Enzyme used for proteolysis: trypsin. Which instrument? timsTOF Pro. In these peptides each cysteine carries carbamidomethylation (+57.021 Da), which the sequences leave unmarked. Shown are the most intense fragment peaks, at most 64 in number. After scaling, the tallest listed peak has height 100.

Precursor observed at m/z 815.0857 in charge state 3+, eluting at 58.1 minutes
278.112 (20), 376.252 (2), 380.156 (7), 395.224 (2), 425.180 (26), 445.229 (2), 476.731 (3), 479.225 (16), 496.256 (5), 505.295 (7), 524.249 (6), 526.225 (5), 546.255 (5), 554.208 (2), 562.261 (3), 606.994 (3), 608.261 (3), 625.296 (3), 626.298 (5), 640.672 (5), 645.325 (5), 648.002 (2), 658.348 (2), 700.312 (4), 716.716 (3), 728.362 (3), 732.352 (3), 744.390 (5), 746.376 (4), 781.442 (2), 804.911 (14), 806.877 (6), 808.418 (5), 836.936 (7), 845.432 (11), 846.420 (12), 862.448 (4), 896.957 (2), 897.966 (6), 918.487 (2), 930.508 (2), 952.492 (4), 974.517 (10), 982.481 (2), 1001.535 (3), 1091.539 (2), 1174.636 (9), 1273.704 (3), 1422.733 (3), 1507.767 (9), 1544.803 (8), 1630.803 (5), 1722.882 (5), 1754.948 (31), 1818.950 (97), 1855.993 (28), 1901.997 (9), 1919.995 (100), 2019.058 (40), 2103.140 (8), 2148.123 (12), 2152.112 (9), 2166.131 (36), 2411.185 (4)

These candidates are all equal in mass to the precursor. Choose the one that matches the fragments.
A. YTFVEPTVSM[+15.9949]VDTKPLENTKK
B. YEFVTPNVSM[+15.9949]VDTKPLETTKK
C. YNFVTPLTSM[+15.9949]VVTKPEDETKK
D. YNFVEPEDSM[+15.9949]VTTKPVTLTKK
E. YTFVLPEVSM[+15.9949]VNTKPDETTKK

YNFVTPLTSM[+15.9949]VVTKPEDETKK, labeled C. Matched b and y ions stand at 1 for A, 1 for B, 16 for C, 7 for D and 2 for E.

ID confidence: almost certain, 99%
Peak identities: 278.112 is b2 | 376.252 is y3 | 425.180 is b3 | 496.256 is a4 | 505.295 is y4 | 524.249 is b4 | 546.255 is PLTSM[+15.9949] internal | 625.296 is b5 | 645.325 is PLTSM[+15.9949]V internal | 700.312 is PEDETK internal | 804.911 is y14^2 | 846.420 is y7 | 974.517 is y8 | 1001.535 is y18-NH3^2 | 1174.636 is y10 | 1273.704 is y11 | 1507.767 is y13 | 1754.948 is y16-CH4SO | 1818.950 is y16 | 1855.993 is y17-CH4SO | 1901.997 is y17-H2O | 1919.995 is y17 | 2019.058 is y18 | 2148.123 is y19-H2O | 2166.131 is y19